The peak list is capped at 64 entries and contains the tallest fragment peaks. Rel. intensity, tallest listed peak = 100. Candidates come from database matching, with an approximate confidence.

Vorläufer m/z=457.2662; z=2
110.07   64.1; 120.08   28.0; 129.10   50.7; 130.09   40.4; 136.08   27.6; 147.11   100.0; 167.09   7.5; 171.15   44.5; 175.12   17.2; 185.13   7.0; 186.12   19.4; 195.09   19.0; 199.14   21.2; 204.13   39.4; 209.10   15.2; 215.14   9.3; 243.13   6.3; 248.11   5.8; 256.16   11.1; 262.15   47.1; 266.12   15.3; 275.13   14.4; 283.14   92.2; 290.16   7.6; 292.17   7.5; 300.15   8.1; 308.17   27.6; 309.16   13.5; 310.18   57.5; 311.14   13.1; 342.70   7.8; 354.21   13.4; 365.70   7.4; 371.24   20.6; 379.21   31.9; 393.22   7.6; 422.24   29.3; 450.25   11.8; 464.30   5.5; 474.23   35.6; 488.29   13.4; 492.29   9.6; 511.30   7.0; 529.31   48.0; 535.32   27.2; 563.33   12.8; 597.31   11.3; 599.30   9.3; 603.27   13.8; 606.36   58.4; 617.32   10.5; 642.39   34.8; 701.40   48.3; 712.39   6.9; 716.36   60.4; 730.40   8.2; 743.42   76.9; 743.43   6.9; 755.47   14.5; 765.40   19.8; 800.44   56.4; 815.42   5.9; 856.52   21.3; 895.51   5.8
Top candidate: HQLFAGIK
P(correct): 0.90
PTMs: none | Chemical formula: C43H68N12O10 | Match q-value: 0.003 | Measured neutral mass: 912.518 Da | Residues the ladder does not order: H1-Q2, F4-A5, G6-I7
Peaks accounted for:
110.07 → imm H
120.08 → imm F
129.10 → y1-H2O
130.09 → y1-NH3
147.11 → y1
248.11 → b2-H2O
266.12 → b2
379.21 → b3
535.32 → y5
597.31 → b5

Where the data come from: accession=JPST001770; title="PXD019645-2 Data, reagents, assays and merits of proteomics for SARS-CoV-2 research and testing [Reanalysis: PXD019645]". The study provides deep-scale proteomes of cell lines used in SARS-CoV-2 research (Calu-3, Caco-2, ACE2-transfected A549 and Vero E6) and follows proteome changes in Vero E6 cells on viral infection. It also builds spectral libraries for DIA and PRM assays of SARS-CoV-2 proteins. The protease here was trypsin. The instrument in this experiment was Orbitrap Fusion Lumos.